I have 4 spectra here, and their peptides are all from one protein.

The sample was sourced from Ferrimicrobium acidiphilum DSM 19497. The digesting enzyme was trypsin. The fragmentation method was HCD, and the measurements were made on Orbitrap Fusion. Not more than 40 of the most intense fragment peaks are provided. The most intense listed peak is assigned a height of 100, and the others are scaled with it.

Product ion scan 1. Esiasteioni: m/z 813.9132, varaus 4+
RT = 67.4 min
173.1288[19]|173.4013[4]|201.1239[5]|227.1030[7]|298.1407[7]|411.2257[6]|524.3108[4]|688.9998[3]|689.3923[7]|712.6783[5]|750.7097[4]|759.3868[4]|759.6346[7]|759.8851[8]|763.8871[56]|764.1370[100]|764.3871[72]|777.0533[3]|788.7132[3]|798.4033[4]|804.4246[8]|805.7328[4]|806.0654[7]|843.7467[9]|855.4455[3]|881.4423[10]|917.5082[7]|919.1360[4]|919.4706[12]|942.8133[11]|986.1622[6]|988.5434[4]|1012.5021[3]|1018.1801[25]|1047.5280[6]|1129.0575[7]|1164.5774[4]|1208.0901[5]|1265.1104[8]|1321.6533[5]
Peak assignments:
- 689.3923: y7+
- 804.4246: y8+ +D
- 917.5082: y9+ +L
- 988.5434: y10+ +A
- 798.4033: y15++
- 919.4706: y17++ +EL
- 1047.5280: y19++ +QQ
- 1129.0575: y20++ +Y
- 1164.5774: y21++ +A
- 1208.0901: y22++ +S
- 805.7328: y22+++
- 1265.1104: y23++ +N
- 843.7467: y23+++
- 1321.6533: y24++ +L
- 881.4423: y24+++
- 919.1360: y25+++ +L
- 942.8133: y26+++ +A
- 1018.1801: y28+++ +PE
- 763.8871: y28++++
- 201.1239: b2+ +TV
- 173.1288: a2+
- 298.1407: internal PEA
- 411.2257: internal PEAL
- 524.3108: internal PEALL
- 764.1370: y28++++ isotope
- 764.3871: y28++++ 2nd isotope
- 806.0654: y22+++ isotope
Likeliest peptide: TVPEALLNSAYQQELHEFGHALDGSGISLR - 99%

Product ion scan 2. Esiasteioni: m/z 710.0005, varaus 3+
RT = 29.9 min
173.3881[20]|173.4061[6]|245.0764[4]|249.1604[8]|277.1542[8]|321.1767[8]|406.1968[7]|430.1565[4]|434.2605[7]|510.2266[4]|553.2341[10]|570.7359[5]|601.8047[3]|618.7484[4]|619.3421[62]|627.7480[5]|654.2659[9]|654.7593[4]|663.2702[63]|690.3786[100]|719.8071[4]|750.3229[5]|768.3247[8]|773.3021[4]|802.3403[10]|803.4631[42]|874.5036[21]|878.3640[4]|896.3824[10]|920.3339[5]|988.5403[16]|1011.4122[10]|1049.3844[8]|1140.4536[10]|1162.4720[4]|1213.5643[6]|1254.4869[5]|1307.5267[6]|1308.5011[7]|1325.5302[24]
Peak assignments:
- 321.1767: y3+ +SSK
- 434.2605: y4+ +L
- 619.3421: y6+ +GQ
- 690.3786: y7+ +A
- 803.4631: y8+ +L
- 874.5036: y9+ +A
- 988.5403: y10+ +N
- 277.1542: b2+ +YL
- 406.1968: b3+ +E
- 553.2341: b4+ +M[Oxidation]
- 768.3247: b6+ +SQ
- 896.3824: b7+ +Q
- 1011.4122: b8+ +D
- 1140.4536: b9+ +E
- 1254.4869: b10+ +N
- 1325.5302: b11+ +A
- 878.3640: b7-H2O+
- 1307.5267: b11-H2O+
- 1308.5011: b11-NH3+
- 249.1604: a2+
- 245.0764: internal DE
- 430.1565: internal DENA
Likeliest peptide: YLEM[Oxidation]SQQDENALAGQLSSK - 99%

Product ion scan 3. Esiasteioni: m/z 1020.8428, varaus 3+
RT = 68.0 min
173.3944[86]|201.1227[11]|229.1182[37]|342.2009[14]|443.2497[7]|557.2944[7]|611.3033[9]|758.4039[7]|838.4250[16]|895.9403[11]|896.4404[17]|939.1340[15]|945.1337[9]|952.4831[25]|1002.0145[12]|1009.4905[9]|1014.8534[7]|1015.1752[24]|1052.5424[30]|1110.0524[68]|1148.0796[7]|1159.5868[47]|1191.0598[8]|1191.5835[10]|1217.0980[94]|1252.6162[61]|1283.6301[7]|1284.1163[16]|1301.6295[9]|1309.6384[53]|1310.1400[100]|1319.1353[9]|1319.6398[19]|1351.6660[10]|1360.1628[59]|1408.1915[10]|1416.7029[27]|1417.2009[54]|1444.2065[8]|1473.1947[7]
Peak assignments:
- 838.4250: y14++
- 895.9403: y15++ +D
- 952.4831: y16++ +I
- 1002.0145: y17++ +V
- 1052.5424: y18++ +T
- 1110.0524: y19++ +D
- 1159.5868: y20++ +V
- 1217.0980: y21++ +D
- 1252.6162: y22++ +A
- 1309.6384: y23++ +N
- 1360.1628: y24++ +T
- 1416.7029: y25++ +L
- 229.1182: b2+ +VE
- 342.2009: b3+ +L
- 443.2497: b4+ +T
- 557.2944: b5+ +N
- 1408.1915: y25-NH3++
- 611.3033: b6-NH3+
- 201.1227: a2+
- 1015.1752: precursor-NH3+++
- 896.4404: y15++ isotope
- 1310.1400: y23++ isotope
- 1417.2009: y25++ isotope
Likeliest peptide: VELTNADVDTVIDSIREQMATLNEVER - 99%

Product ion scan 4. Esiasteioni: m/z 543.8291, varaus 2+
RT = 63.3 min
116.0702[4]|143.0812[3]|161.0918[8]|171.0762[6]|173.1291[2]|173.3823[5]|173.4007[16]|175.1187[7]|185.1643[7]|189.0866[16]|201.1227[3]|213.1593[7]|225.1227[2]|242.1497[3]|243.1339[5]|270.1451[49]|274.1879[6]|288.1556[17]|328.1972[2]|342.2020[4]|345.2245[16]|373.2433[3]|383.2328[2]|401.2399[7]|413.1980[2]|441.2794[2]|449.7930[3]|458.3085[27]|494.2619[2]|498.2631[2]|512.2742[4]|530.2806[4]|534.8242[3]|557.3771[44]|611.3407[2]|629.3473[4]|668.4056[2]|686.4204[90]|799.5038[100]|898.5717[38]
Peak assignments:
- 175.1187: y1+ +R
- 274.1879: y2+ +V
- 345.2245: y3+ +A
- 458.3085: y4+ +L
- 557.3771: y5+ +V
- 686.4204: y6+ +E
- 799.5038: y7+ +L
- 898.5717: y8+ +V
- 449.7930: y8++
- 189.0866: b2+ +ST
- 288.1556: b3+ +V
- 401.2399: b4+ +L
- 530.2806: b5+ +E
- 629.3473: b6+ +V
- 328.1972: y3-NH3+
- 441.2794: y4-NH3+
- 668.4056: y6-H2O+
- 171.0762: b2-H2O+
- 270.1451: b3-H2O+
- 383.2328: b4-H2O+
- 512.2742: b5-H2O+
- 611.3407: b6-H2O+
- 161.0918: a2+
- 373.2433: a4+
- 534.8242: precursor-H2O++
- 173.1291: internal TV-CO
- 185.1643: internal VL-CO
- 201.1227: internal TV
- 213.1593: internal VL
- 225.1227: internal LE-H2O
- 243.1339: internal LE
- 342.2020: internal VLE
Likeliest peptide: STVLEVLAVR - 99%

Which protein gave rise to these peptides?
Trigger factor (tig, A0A0D8FY46).

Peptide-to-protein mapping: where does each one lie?
VELTNADVDTVIDSIREQMATLNEVER (132-158), STVLEVLAVR (233-242), TVPEALLNSAYQQELHEFGHALDGSGISLR (302-331), YLEMSQQDENALAGQLSSK (333-351).

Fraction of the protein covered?
86 of 460 residues; coverage 19%.